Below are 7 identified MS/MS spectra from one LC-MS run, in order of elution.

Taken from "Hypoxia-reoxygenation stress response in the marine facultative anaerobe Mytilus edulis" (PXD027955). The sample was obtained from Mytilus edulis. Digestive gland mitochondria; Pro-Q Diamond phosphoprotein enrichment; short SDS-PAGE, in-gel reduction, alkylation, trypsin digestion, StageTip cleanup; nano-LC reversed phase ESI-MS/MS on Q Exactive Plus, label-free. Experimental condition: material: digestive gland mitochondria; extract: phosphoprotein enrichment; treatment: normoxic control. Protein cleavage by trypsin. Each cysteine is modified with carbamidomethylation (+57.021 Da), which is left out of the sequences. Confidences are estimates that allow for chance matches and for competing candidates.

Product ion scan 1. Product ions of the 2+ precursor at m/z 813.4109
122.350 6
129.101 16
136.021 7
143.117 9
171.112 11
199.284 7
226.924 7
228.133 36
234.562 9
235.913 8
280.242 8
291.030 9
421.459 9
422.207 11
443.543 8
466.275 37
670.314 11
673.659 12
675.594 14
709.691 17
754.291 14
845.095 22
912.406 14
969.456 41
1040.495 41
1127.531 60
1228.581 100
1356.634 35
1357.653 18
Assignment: GIVQTSAGTTEDYRK
P(correct): 99%
Alternatives: none found
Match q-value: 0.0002
Neutral mass: 1624.807 Da
Residues whose order the peaks leave open: G1-I2, G8-D12, Y13-K15
Peaks accounted for:
- y3, 466.28
- y8, 969.46
- y9, 1040.50
- y10, 1127.53
- y11, 1228.58
- y12, 1356.63
- b2, 171.11
- y1-H2O, 129.10
- y12-NH3^2, 670.31
- a2, 143.12
- int. VQ, 228.13

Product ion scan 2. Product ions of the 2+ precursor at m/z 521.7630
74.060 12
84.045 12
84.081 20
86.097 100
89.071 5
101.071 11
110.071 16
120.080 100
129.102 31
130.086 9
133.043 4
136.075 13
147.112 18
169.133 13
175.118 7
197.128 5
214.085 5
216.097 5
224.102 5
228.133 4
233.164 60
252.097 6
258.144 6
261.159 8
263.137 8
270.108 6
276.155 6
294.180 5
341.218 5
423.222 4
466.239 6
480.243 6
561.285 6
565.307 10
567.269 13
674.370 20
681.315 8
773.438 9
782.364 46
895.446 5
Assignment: FITNSGFEK
P(correct): 99%
Alternatives: none found
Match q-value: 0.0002
Neutral mass: 1041.511 Da
Residues whose order the peaks leave open: none
Peaks accounted for:
- y1, 147.11
- y2, 276.16
- y3, 423.22
- y4, 480.24
- y5, 567.27
- y6, 681.32
- y7, 782.36
- y8, 895.45
- b2, 261.16
- y1-H2O, 129.10
- y1-NH3, 130.09
- y2-H2O, 258.14
- a2, 233.16
- int. TN, 216.10
- T immonium, 74.06
- E-H2O immonium, 84.05
- K-NH3 immonium, 84.08
- L/I immonium, 86.10
- F immonium, 120.08

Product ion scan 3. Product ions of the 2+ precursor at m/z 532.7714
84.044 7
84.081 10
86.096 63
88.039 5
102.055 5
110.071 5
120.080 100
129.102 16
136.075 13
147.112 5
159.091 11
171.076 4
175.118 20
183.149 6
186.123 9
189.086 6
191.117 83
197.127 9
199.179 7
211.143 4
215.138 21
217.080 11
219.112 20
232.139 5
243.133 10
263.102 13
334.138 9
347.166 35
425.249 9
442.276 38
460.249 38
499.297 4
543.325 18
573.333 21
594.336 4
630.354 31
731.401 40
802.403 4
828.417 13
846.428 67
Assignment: AFDTSTPIGR
P(correct): 99%
Alternatives: none found
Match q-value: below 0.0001
Neutral mass: 1063.528 Da
Residues whose order the peaks leave open: A1-F2, P7-I8
Peaks accounted for:
- y1, 175.12
- y2, 232.14
- y4, 442.28
- y5, 543.33
- y6, 630.35
- y7, 731.40
- y8, 846.43
- b2, 219.11
- b3, 334.14
- y4-NH3, 425.25
- y8-H2O, 828.42
- a2, 191.12
- int. TS-H2O, 171.08
- int. PI-CO, 183.15
- int. TS, 189.09
- int. PI, 211.14
- int. DT, 217.08
- int. FD, 263.10
- L/I immonium, 86.10
- D immonium, 88.04
- F immonium, 120.08

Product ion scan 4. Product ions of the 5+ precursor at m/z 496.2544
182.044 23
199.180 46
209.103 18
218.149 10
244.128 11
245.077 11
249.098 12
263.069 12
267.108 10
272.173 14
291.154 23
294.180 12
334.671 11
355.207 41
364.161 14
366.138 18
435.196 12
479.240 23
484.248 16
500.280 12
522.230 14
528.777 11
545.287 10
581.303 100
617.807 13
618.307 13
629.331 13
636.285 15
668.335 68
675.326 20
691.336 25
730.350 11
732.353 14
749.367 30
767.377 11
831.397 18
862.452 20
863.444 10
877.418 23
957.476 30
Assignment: LLNQHQQLKDEIDAYSPEHAK
P(correct): 90%
Alternatives: none found
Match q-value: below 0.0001
Neutral mass: 2476.236 Da
Residues whose order the peaks leave open: L1-Q7, L8-A14, A20-K21
Peaks accounted for:
- y2, 218.15
- y3, 355.21
- y4, 484.25
- y5, 581.30
- y5^2, 291.15
- y6, 668.34
- y6^2, 334.67
- y7, 831.40
- b7, 862.45
- a2, 199.18
- int. HA, 209.10
- int. KD, 244.13
- int. DE, 245.08
- int. EH-H2O, 249.10
- int. EH, 267.11
- int. PEH, 364.16
- int. PEHA, 435.20

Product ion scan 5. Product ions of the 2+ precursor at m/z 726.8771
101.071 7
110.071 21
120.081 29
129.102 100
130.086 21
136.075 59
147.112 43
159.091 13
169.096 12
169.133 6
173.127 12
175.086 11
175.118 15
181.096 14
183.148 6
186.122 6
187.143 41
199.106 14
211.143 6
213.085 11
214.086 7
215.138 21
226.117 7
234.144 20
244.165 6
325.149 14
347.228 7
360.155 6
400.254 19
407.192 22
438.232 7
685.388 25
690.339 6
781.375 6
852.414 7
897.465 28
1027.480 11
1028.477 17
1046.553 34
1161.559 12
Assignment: KYDPIECSILSK
P(correct): 90%
Alternatives: none found
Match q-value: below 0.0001
Neutral mass: 1451.740 Da
Residues whose order the peaks leave open: K1-D3, P4-I9
Peaks accounted for:
- y1, 147.11
- y2, 234.14
- y3, 347.23
- y9, 1046.55
- b3, 407.19
- y1-H2O, 129.10
- y1-NH3, 130.09
- Y immonium, 136.08

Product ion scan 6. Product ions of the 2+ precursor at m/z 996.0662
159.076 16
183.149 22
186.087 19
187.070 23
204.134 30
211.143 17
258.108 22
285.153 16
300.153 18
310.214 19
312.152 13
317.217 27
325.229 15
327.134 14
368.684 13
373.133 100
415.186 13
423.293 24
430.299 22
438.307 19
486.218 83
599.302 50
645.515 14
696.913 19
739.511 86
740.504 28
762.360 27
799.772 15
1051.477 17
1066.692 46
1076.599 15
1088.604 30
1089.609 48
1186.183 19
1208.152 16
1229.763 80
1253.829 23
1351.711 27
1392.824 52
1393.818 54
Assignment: DAADLLYYAQKPLVIIGK
P(correct): 99%
Alternatives: none found
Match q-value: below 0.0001
Neutral mass: 1990.118 Da
Residues whose order the peaks leave open: D1-A2, A9-K11, P12-V14, G17-K18
Peaks accounted for:
- y2, 204.13
- y3, 317.22
- y4, 430.30
- y7, 739.51
- y10, 1066.69
- y11, 1229.76
- y12, 1392.82
- y12^2, 696.91
- b2, 187.07
- b3, 258.11
- b4, 373.13
- b5, 486.22
- b6, 599.30
- b7, 762.36
- a2, 159.08
- int. PL-CO, 183.15
- int. PL, 211.14
- int. ADL, 300.15
- int. PLV, 310.21
- int. YY, 327.13
- int. PLVI, 423.29
- int. KPLV, 438.31
- y12 M+1, 1393.82

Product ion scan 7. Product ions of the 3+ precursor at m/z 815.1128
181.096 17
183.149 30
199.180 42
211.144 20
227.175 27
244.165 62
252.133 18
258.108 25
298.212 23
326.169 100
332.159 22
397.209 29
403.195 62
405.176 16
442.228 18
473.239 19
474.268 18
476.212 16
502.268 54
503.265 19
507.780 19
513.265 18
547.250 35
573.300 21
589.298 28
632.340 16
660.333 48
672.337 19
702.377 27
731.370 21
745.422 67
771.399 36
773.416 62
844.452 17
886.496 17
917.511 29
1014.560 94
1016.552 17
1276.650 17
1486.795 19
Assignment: IIAFADAAIAPIDFPTAPAYAVPK
P(correct): 90%
Alternatives: none found
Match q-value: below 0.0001
Neutral mass: 2442.317 Da
Residues whose order the peaks leave open: F4-A7, P11-I12, D13-F14, T16-A17, P18-V22, P23-K24
Peaks accounted for:
- y2, 244.17
- y7, 745.42
- y9, 917.51
- y10, 1014.56
- y10^2, 507.78
- y12, 1276.65
- y14, 1486.80
- b2, 227.18
- b3, 298.21
- b7, 702.38
- b8, 773.42
- b9, 886.50
- a2, 199.18
- int. ADA, 258.11
- int. PID, 326.17
- int. PAY, 332.16
- int. APID, 397.21
- int. APAY, 403.20
- int. AFAD, 405.18
- int. PIDF, 473.24
- int. PAYAV, 502.27